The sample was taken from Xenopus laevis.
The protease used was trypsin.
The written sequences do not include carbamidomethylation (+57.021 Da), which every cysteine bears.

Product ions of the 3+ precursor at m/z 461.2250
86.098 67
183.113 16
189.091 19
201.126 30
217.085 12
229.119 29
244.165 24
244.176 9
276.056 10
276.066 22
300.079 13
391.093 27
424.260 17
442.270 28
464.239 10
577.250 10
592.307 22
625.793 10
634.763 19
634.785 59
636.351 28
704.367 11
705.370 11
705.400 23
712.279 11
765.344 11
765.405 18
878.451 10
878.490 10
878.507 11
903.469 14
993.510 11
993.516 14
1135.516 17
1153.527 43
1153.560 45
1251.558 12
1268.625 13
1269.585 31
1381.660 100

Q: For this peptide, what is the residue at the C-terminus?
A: K, lysine.

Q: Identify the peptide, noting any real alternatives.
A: IDCDLEGHPTPK
Estimated probability: 0.90

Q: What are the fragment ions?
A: {"86.098": "imm L/I", "201.126": "a2", "229.119": "b2", "244.165": "y2", "276.066": "DC internal", "391.093": "DCD internal", "424.260": "y4-H2O", "442.270": "y4", "577.250": "y10++", "625.793": "y11-H2O++", "634.785": "y11++", "636.351": "y6", "765.405": "y7", "878.490": "y8", "993.510": "y9", "1135.516": "y10-H2O", "1153.527": "y10", "1251.558": "y11-NH3", "1381.660": "precursor"}

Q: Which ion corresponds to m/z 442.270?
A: m/z 442.270 is due to y4, that is, the last 4 residues (PTPK), charge 1+.

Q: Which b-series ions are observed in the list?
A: b2.